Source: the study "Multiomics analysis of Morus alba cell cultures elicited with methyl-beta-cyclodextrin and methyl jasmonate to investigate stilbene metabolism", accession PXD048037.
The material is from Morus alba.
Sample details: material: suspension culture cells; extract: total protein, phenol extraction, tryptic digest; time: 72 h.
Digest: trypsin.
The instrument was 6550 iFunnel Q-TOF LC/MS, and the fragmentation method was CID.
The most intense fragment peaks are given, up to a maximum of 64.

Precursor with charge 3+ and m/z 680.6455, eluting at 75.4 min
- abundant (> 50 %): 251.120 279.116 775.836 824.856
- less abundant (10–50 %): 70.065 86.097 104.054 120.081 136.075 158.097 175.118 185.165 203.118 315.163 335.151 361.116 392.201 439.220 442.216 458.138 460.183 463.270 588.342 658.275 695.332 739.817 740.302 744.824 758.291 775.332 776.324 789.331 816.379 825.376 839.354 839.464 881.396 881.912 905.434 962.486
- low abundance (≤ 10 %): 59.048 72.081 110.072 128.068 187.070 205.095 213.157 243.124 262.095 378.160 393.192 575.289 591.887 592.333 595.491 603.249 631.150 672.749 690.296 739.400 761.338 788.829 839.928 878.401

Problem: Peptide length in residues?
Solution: The peptide has 17 residues.

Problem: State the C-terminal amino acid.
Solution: Arginine, written R.

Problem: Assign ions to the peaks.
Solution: 175.118 y1, 335.151 y2, 603.249 y4, 789.331 y5, 739.817 y12++, 775.332 y13++, 824.856 y14++, 881.396 y15++, 279.116 b2, 392.201 b3, 251.120 a2, 187.070 internal-AD, 72.081 Imm-V, 86.097 Imm-L/I, 104.054 Imm-M, 110.072 Imm-H, 120.081 Imm-F, 775.836 y13++ iso1

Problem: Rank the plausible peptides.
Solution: FMLVADTGSDLTWMHC(cam)R, probability 0.99

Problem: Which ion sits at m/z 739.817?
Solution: Peak m/z 739.817 -> y12++: the last 12 residues (DTGSDLTWMHCR), charge 2+.

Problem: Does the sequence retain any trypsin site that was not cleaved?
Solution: None were missed.

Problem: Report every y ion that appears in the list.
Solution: y1, y2, y4, y5, y12, y13, y14 and y15.

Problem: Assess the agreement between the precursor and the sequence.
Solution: That is an error of +4.1 ppm, since the calculated m/z is 680.6427.